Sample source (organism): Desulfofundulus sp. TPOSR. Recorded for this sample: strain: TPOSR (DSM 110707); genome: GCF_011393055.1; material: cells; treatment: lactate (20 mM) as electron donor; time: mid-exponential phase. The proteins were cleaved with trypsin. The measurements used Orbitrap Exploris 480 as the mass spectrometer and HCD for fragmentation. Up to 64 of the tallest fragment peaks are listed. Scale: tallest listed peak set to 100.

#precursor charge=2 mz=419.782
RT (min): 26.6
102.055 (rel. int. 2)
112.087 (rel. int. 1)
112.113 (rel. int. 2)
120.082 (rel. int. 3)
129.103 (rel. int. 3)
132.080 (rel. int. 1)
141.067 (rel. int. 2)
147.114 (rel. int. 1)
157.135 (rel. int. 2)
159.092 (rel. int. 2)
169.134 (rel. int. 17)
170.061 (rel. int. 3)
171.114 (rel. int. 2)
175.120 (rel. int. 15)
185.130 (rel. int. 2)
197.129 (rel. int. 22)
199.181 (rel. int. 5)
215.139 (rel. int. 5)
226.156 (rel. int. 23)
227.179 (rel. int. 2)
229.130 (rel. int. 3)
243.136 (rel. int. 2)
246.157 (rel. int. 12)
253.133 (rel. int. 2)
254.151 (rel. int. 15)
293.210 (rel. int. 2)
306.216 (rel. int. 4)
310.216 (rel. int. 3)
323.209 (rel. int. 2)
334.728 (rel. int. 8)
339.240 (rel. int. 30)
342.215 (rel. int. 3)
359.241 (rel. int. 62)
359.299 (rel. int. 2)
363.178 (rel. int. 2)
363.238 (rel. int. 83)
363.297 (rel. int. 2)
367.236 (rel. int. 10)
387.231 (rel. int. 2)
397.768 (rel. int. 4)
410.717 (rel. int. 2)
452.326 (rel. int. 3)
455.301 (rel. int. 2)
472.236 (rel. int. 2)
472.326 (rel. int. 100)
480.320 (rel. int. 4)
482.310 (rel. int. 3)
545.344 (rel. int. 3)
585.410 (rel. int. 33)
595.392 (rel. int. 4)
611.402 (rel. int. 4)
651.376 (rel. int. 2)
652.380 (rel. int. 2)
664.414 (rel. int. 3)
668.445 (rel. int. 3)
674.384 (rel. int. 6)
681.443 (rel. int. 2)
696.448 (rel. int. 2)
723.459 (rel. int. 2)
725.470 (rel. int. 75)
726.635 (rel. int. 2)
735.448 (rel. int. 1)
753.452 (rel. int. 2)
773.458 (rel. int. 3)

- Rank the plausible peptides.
  LGT(-18.01)LILAR
Estimated confidence: 0.90
Other possibilities: n/a

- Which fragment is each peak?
  immonium R-NH3 112.09
internal-GT(-18.01) 141.07
internal-LA-CO 157.14
internal-T(-18.01)L-CO 169.13
b2 171.11
y1 175.12
internal-LA 185.13
internal-T(-18.01)L 197.13
a3 226.16
y2-NH3 229.13
y2 246.16
b3 254.15
y5++ 293.21
internal-T(-18.01)LI 310.22
y6++ 334.73
a4 339.24
y3-NH3 342.22
y3 359.24
y7++ 363.24
b4 367.24
a5 452.33
y4-NH3 455.30
y4 472.33
b5 480.32
y5 585.41
y6 668.45
y7 725.47

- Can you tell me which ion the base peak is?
  m/z 472.326 is labelled y4, which refers to the last 4 residues (ILAR), charge 1+.

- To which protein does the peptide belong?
  Global transcriptional regulator CodY (codY, A0A1M6EYE4, Desulfofundulus thermosubterraneus), residues 125 to 132.

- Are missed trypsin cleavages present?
  Missed sites: 0.